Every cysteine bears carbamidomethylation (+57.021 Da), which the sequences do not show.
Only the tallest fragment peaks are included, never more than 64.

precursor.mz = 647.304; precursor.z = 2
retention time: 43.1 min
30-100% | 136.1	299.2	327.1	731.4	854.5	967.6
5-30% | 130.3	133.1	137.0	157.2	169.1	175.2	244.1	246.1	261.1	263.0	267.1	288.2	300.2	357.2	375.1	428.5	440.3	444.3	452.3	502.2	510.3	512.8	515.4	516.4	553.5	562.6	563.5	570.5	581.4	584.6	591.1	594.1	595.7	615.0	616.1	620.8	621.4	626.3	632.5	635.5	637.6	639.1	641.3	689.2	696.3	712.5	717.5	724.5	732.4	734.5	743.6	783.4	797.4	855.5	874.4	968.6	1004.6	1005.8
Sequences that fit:
* YYLASDAYAEK (near certain)
Molecular formula: C60H84N12O20
Annotated peaks: a2 = 299.2, b2 = 327.1, b3 = 440.3, y4 = 510.3, y5 = 581.4, y7 = 783.4, y8 = 854.5, y8 isotope = 855.5, y9 = 967.6, y9 isotope = 968.6

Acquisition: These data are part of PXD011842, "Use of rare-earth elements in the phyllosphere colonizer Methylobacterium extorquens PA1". The biological material was derived from Methylorubrum extorquens PA1. Conditions of this sample: strain: PA1; material: bacterial cells; setting: in planta (Arabidopsis thaliana phyllosphere). The digesting enzyme was trypsin. Instrument = Orbitrap Fusion; fragmentation = HCD. The fragment scans are low resolution (about ±0.5 m/z).